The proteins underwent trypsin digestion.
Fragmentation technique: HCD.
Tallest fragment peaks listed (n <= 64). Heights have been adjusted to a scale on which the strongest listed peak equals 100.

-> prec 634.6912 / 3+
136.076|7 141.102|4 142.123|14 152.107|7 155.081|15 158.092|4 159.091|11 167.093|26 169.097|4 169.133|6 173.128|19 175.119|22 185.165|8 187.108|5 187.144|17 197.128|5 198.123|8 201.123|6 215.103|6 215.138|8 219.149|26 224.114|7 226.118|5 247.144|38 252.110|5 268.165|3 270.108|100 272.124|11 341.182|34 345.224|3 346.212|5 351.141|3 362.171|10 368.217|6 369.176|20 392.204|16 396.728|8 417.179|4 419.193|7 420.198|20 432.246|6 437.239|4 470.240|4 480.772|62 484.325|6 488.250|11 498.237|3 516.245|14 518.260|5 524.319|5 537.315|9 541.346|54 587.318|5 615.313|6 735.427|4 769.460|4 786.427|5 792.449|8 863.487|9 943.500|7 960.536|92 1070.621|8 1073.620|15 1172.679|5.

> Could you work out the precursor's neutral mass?
The neutral mass is 1901.052 Da, from (m/z − 1.00728) × 3.

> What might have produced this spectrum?
LTPGDVFVIPAGH[Carbamidomethyl]PVAVR
Confidence: fairly confident

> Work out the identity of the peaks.
y1-NH3 = 158.092; y1 = 175.119; a2 = 187.144; b2-H2O = 197.128; b2 = 215.138; int(PAG) = 226.118; int(PVA) = 268.165; int(PGD) = 270.108; int(GDV) = 272.124; y3 = 345.224; int(VFV) = 346.212; int(DVF) = 362.171; y6(2+) = 368.217; int(PGDV) = 369.176; y7(2+) = 396.728; int(GDVF) = 419.193; int(PAGH[Carbamidomethyl]) = 420.198; y8(2+) = 432.246; y9(2+) = 480.772; int(PGDVF) = 516.245; y5-NH3 = 524.319; y10(2+) = 537.315; y5 = 541.346; int(PGDVFV) = 615.313; y6 = 735.427; y7 = 792.449; y8 = 863.487; y9 = 960.536; y10 = 1073.620